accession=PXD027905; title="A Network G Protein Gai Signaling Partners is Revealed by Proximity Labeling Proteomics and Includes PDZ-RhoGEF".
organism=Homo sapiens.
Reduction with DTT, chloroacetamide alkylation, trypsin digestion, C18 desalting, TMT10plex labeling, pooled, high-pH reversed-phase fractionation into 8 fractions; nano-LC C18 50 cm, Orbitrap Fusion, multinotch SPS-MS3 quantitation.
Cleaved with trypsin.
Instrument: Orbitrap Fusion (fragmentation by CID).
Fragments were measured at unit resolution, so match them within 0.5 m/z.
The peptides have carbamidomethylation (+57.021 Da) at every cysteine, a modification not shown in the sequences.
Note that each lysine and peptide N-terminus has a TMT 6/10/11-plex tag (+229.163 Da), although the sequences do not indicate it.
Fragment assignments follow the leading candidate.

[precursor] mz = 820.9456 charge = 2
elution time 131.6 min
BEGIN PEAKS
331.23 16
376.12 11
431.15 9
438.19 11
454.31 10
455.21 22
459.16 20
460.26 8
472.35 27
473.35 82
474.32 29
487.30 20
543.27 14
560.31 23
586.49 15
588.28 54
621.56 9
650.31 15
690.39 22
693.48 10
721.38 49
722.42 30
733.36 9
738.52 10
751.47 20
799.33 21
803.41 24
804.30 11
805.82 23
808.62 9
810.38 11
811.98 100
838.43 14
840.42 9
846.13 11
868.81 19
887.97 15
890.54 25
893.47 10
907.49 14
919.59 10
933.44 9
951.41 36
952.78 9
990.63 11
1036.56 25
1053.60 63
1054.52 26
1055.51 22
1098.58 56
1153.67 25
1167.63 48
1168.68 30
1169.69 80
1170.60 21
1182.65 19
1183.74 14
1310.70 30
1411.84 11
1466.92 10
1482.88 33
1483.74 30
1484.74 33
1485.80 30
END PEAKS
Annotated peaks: b1 (331.23), y4-H2O (454.31), b2 (459.16), b2 isotope (460.26), y4 (472.35), y5 (543.27), a3 (560.31), b3 (588.28), y6 (690.39), b4-H2O (733.36), b4 (751.47), y7 (803.41), y7 isotope (804.30), a5 (810.38), p-H2O(2+) (811.98), b5 (838.43), y8 (890.54), b6-H2O (933.44), b6 (951.41), y9-NH3 (1036.56), y9 (1053.60), y9 isotope (1054.52), b7 (1098.58), b8 (1169.69), b8 isotope (1170.60), y10 (1182.65), y10 isotope (1183.74), y11 (1310.70), b11 (1466.92)
Assignment: TQEYSIFAPLSR
Assignment confidence: 0.99
Mass error: -0.4 ppm
Bond coverage: 9 of 11
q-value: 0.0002
Protein: Low-density lipoprotein receptor-related protein 10 (LRP10, Q7Z4F1)
Species: Homo sapiens